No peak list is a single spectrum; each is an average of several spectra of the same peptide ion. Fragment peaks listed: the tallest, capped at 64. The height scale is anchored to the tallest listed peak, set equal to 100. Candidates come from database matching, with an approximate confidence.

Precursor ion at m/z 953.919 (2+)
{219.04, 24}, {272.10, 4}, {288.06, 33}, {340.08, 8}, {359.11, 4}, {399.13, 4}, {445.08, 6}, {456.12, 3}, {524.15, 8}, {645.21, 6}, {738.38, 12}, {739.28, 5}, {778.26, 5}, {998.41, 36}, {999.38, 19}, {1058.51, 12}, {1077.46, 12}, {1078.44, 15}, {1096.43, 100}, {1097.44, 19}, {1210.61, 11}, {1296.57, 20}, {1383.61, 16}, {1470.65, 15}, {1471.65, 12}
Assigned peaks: 738.38 [y6] | 998.41 [y8] | 1296.57 [y11] | 1383.61 [y12] | 1470.65 [y13] | 219.04 [b2] | 524.15 [b5] | 1077.46 [y9-18] | 1078.44 [y9-17] | 288.06 [b3-18] | 739.28 [y6 isotope] | 999.38 [y8 isotope] | 1471.65 [y13 isotope]
Sequence: SMSMSSSNPPYDLTSFR 0.90
Chemical formula: C80H123N21O29S2; Calculated mass: 1905.8237 Da; Bonds covered: 6 of 16; Source protein: Thiamine thiazole synthase 1, chloroplastic (THI1-1, Q41738); Species: Zea mays; Order taken from the database: S1-M2, S3-M4, S7-P9, P10-Y11, D12-R17

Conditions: Sample source (organism): Zea mays. The fragmentation method was HCD. Fragments were measured at unit resolution, so match them within 0.5 m/z.